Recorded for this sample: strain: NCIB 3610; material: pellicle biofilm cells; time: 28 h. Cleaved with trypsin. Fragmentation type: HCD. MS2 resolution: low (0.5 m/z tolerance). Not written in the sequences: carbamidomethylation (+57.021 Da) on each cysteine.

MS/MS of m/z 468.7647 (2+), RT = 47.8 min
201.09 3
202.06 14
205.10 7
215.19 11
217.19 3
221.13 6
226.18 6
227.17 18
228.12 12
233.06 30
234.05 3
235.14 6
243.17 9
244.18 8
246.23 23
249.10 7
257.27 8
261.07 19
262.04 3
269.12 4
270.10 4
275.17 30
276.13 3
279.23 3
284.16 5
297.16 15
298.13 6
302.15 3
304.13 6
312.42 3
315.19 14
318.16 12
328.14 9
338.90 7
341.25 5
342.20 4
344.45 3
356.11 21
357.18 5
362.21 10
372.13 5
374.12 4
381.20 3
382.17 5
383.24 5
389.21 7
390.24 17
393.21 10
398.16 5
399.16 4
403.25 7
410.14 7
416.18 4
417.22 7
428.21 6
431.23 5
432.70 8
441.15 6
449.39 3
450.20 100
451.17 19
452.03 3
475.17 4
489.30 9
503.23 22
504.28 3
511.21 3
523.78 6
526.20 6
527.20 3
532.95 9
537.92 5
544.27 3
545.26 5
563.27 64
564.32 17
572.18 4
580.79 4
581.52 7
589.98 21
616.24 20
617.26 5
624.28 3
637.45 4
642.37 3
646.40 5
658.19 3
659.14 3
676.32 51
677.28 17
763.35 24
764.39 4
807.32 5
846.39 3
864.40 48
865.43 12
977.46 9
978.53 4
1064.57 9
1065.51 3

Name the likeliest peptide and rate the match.
EMLLGFVK
Probability correct: 99%

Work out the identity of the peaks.
233.06 [a_2], 243.17 [b_2-H2O], 246.23 [y_2], 261.07 [b_2], 356.11 [b_3-H2O], 357.18 [b_3-H2O 13C], 374.12 [b_3], 393.21 [y_3], 450.20 [y_4], 451.17 [y_4 13C], 526.20 [b_5-H2O], 544.27 [b_5], 563.27 [y_5], 564.32 [y_5 13C], 676.32 [y_6], 677.28 [y_6 13C]